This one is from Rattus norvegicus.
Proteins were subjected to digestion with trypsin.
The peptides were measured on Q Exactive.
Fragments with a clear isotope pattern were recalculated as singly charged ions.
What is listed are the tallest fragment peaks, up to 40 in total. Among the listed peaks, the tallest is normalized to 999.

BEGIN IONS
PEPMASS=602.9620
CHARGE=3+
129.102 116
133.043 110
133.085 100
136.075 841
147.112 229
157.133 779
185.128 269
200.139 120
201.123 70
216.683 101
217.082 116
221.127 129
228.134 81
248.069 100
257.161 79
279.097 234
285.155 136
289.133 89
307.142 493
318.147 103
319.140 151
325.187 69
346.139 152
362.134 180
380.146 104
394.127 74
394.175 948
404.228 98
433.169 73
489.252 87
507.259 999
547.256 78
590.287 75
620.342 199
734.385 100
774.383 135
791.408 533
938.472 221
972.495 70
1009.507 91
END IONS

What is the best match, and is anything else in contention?
ALYDTFSAFGNILSC(cam)K
ID confidence: high, 99%

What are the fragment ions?
147.11 y1 | 307.14 y2 | 394.18 y3 | 507.26 y4 | 620.34 y5 | 734.39 y6 | 791.41 y7 | 938.47 y8 | 1009.51 y9 | 185.13 b2 | 129.10 y1-18 | 289.13 y2-18 | 489.25 y4-18 | 774.38 y7-17 | 157.13 a2 | 200.14 NI-28 internal | 201.12 LS internal | 217.08 DT internal | 228.13 NI internal | 248.07 SC(cam) internal | 279.10 YD internal | 285.16 GNI internal | 319.14 FGN internal | 362.13 YDT-18 internal | 380.15 YDT internal | 133.04 Imm-C(cam) | 136.08 Imm-Y

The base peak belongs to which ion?
At m/z 507.259: y4, corresponding to the last 4 residues (LSCK), charge 1+.

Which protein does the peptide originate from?
Polyadenylate-binding protein 1 (Pabpc1, Q9EPH8), residues 114 to 129 (other genes whose proteins hold it: 3).

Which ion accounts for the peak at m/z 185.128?
Ion b2 is the peak at m/z 185.128: the first 2 residues (AL), charge 1+.

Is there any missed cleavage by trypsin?
Zero missed sites.